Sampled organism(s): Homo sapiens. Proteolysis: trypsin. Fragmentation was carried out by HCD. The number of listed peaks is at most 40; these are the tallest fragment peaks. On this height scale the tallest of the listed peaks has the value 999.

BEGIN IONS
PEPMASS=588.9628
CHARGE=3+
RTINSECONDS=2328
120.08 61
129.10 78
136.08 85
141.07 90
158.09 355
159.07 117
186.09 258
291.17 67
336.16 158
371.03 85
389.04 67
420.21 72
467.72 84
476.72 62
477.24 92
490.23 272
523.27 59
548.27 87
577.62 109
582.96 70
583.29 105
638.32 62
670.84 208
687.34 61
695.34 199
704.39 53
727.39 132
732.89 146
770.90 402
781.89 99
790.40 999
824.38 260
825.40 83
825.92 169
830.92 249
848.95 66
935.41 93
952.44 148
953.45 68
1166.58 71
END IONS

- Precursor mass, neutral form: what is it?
  1763.867 Da, where the mass equals 3 times (m/z − 1.00728).

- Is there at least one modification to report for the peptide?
  Modifications to report: none.

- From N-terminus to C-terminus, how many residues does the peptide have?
  Residue count: 16.

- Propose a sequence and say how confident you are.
  NADGKLTLQEFQEGSK [secure, 99%]

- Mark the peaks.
  - 120.08: imm. F
- 129.10: y1-H2O
- 158.09: a2
- 186.09: b2
- 291.17: y3
- 420.21: y4
- 467.72: y8-H2O^2
- 476.72: y8^2
- 548.27: y5
- 582.96: p-H2O^3
- 583.29: p-NH3^3
- 695.34: y6
- 704.39: y12^2
- 732.89: y13^2
- 781.89: y14-NH3^2
- 790.40: y14^2
- 824.38: y7
- 825.92: y15^2
- 935.41: y8-NH3
- 952.44: y8
- 1166.58: y10

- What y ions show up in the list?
  y3, y4, y5, y6, y7, y8, y10, y12, y13, y14 and y15.

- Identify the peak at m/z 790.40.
  mz=790.40; ion=y14^2; description=the last 14 residues (DGKLTLQEFQEGSK), charge 2+

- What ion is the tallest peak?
  At m/z 790.40 the ion is y14^2, which denotes the last 14 residues (DGKLTLQEFQEGSK), charge 2+.